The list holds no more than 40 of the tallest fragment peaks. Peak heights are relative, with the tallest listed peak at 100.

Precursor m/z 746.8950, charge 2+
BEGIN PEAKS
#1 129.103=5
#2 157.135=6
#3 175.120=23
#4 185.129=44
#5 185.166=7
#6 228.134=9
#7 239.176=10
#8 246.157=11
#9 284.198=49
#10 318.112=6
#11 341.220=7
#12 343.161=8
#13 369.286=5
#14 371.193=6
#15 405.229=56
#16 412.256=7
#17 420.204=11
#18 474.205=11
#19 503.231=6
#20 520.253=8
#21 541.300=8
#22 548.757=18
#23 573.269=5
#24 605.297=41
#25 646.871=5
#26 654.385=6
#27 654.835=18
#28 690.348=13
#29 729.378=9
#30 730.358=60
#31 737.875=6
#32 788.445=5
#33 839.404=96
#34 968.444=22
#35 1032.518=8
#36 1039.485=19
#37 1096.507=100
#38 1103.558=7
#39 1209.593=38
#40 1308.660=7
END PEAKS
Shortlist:
1) IAVIGAEPHTEEAR | 0.99
Theoretical neutral mass: 1491.7682 Da | Intensity explained: 68% | Backbone bonds with an ion: 10 of 13 | Protein match: Phenylacetate-coenzyme A ligase (paaK-3, Q727W9) | Position in protein: 205-218 | Organism: Nitratidesulfovibrio vulgaris | Residues whose order the peaks leave open: P8-H9, T10-E12
Identified fragments: y1+ (175.120); y2+ (246.157); y5+ (605.297); y7+ (839.404); y7++ (420.204); y8+ (968.444); y9+ (1039.485); y10+ (1096.507); y10++ (548.757); y11+ (1209.593); y12+ (1308.660); y12++ (654.835); y13++ (690.348); b2+ (185.129); b3+ (284.198); b7+ (654.385); a2+ (157.135); internal-AVIG (341.220); internal-IGAE (371.193)

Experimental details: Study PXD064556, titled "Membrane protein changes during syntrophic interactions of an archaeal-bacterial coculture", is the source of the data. Species listed for the study: Nitratidesulfovibrio vulgaris str. Hildenborough and Methanococcus maripaludis S2. Recorded for this sample: material: whole cells; medium: CCMA medium, anaerobic, 37 °C; time: stationary phase. The peptides result from digestion with trypsin. Spectra were recorded on Orbitrap Exploris 480 using HCD fragmentation.